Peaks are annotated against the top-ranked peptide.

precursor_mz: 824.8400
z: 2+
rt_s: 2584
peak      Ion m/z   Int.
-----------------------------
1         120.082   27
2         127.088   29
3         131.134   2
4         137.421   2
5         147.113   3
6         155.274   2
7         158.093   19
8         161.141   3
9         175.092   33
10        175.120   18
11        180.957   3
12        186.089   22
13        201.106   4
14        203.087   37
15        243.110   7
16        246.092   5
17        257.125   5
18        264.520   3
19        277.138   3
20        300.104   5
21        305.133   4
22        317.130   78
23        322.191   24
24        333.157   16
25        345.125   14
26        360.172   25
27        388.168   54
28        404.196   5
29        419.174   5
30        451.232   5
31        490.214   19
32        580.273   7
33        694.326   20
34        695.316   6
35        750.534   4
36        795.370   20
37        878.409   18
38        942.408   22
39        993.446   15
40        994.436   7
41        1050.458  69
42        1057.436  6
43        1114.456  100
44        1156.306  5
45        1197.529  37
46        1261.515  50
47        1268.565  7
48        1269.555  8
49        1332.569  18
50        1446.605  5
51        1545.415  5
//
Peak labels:
  175.12 y1 +R
  322.19 y2 +F
  451.23 y3 +E
  580.27 y4 +E
  694.33 y5 +N
  795.37 y6 +T
  942.41 y7 +M[Oxidation]
  1057.44 y8 +D
  1114.46 y9 +G
  1261.52 y10 +F
  1332.57 y11 +A
  1446.61 y12 +N
  203.09 b2 +AM
  317.13 b3 +N
  388.17 b4 +A
  158.09 y1-NH3
  878.41 y7-CH4SO
  1050.46 y9-CH4SO
  1197.53 y10-CH4SO
  1268.57 y11-CH4SO
  300.10 b3-NH3
  175.09 a2
  360.17 a4
  186.09 int. NA
  246.09 int. MN
  333.16 int. NAF
  120.08 immonium F
Best candidate: AMNAFGDM[Oxidation]TNEEFR
Est. probability: 99%
Runners-up: none found
Calculated monoisotopic mass: 1647.6657 Da
Mass error: -0.2 ppm
Source protein: Cathepsin L2 (CTSV, O60911)
Location: 76-89
Neutral mass: 1647.665 Da
Stretches of unproven order: A1-M2

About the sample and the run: The material is from Homo sapiens. Peptide fragmentation: HCD.